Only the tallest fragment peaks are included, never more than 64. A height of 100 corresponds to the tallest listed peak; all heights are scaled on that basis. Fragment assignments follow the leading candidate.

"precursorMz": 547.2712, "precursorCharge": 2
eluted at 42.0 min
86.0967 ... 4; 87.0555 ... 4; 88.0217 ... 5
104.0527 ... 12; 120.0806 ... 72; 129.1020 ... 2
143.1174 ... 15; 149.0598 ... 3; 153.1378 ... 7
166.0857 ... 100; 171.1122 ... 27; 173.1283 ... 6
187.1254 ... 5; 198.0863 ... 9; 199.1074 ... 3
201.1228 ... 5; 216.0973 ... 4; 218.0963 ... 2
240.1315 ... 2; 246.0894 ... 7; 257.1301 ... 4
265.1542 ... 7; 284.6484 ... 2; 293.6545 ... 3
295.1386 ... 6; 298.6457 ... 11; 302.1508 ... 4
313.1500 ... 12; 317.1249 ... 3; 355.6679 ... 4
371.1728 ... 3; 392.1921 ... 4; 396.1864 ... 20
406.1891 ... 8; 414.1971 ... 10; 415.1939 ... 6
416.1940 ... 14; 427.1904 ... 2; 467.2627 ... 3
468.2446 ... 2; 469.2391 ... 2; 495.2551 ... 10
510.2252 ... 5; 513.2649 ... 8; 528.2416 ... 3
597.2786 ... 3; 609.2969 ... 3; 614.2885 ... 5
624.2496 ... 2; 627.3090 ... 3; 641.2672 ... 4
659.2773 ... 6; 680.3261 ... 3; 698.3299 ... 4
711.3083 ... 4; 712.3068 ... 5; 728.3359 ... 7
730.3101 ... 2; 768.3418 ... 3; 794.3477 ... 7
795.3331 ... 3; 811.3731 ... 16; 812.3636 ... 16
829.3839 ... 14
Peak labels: {"imm(N)": 87.06, "imm(M)": 104.05, "imm(F)": 120.08, "a2": 143.12, "y1": 166.09, "b2": 171.11, "int TV-CO": 173.13, "int TN-H2O": 198.09, "int PT": 199.11, "int TV": 201.12, "int TN": 216.10, "int MN-CO": 218.10, "int MN": 246.09, "y2": 265.15, "int NPT-H2O": 295.14, "b3": 302.15, "int NPT": 313.15, "int AMN": 317.12, "int PTNT": 414.20, "b4": 416.19, "int NPTN": 427.19, "int PTNTV": 513.26, "b6": 614.29, "b7-NH3": 711.31, "b7": 728.34, "b8-H2O": 811.37, "b8-NH3": 812.36, "b8": 829.38}
Interpretation: VAMNPTNTVF
Certainty: 99%
Modifications: none
Elemental formula: C48H76N12O15S
Theoretical neutral mass: 1092.5274 Da
Mass error: +0.4 ppm
Intensity explained: 70%
Protein's organism: Homo sapiens
Observed mass: 1092.528 Da
Order not shown by the fragments: V1-A2, P5-T6

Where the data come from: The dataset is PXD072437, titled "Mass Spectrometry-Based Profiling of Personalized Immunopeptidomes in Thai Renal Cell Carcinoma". Source species: Homo sapiens. Sample conditions: material: kidney tumour tissue; clinical group: renal cell carcinoma; extract: HLA class I immunopeptides (W6/32 immunoprecipitation); fraction: 3. These are peptides measured without any protease digest. Mass spectrometer: Q Exactive HF.